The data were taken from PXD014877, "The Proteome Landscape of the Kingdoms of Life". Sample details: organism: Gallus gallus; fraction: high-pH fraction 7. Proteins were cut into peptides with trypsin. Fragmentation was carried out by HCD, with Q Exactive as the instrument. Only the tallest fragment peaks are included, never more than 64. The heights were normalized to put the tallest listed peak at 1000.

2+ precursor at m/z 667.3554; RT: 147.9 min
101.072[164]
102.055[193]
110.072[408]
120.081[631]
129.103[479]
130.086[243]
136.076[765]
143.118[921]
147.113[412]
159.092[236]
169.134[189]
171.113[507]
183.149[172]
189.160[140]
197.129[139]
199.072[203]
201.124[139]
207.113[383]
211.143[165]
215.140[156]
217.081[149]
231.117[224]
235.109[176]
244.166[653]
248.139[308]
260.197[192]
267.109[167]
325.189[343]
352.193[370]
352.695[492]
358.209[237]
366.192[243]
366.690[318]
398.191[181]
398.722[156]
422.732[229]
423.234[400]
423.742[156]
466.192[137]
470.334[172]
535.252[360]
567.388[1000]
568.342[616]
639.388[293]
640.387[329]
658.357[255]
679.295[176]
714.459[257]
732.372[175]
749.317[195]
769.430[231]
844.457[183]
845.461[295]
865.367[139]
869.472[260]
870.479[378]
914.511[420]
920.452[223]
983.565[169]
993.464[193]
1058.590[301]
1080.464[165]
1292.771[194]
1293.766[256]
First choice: QFSEQFPPLLK, probability 0.65; or QFSEQFPPILK, probability 0.25
The I/L forms fit the peaks equally well.
Measured neutral mass: 1332.696 Da
Peak labels, taking the likeliest candidate: a1 at 101.072 | E immonium at 102.055 | F immonium at 120.081 | y1-18 at 129.103 | y1-17 at 130.086 | y1 at 147.113 | a2 at 248.139 | y2 at 260.197 | y4 at 470.334 | y5 at 567.388 | prec-18^2+ at 658.357 | y6 at 714.459 | y9 at 1058.590